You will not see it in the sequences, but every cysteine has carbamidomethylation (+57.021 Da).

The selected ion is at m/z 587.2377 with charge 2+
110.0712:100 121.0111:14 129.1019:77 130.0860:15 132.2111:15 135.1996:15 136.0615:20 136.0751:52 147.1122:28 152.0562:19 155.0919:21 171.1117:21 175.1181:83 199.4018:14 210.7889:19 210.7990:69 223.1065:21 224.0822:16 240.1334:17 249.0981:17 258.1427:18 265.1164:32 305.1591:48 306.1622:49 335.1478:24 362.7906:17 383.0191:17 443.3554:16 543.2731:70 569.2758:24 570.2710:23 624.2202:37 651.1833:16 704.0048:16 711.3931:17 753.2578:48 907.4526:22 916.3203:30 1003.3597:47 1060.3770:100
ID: IGSYECECR
Probability: 0.99
Mods: only the fixed ones
Chemical formula: C46H72N14O18S2
Calculated mass: 1172.4590 Da
Intensity explained: 36%
Ion assignments: 175.1181 -> y(1); 335.1478 -> y(2); 624.2202 -> y(4); 753.2578 -> y(5); 916.3203 -> y(6); 1003.3597 -> y(7); 1060.3770 -> y(8); 171.1117 -> b(2); 258.1427 -> b(3); 240.1334 -> b(3)-18; 136.0751 -> imm Y

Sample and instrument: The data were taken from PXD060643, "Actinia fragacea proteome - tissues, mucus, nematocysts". Species sampled: Actinia fragacea. The sample: extract: SDT buffer protein extract, trypsin digest. Digestion of the proteins employed trypsin. The mass spectrometer was Q Exactive HF.